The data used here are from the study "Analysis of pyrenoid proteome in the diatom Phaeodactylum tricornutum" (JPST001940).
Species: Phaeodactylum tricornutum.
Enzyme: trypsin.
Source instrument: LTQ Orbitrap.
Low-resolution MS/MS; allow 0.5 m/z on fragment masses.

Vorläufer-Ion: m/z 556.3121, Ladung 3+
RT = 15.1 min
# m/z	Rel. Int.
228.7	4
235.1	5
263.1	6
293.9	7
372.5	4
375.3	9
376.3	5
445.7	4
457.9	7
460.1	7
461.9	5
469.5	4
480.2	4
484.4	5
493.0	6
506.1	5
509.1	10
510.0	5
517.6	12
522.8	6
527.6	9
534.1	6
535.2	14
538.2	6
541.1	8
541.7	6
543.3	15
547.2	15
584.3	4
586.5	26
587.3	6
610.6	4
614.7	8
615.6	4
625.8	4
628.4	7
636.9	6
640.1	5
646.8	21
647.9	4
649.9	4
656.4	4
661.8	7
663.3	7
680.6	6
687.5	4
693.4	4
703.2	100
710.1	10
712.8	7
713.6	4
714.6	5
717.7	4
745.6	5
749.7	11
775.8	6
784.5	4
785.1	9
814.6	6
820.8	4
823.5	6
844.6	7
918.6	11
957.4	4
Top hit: VYLKM(+15.99)PGLYPTLAGK, highly likely
Formula: C79H127N17O20S
Mass error: -1.2 ppm
Matched intensity: 38%
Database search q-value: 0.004
Source protein: Photosystem II extrinsic protein U, chloroplastic (psbU, Q84XB6)
Precursor neutral mass: 1665.914 Da
Annotated peaks:
y6 586.5
y7 749.7
y7^2 375.3
y10^2 509.1
y12^2 646.8
y13^2 703.2
y14^2 784.5
b2 263.1
b8 918.6
y6+i 587.3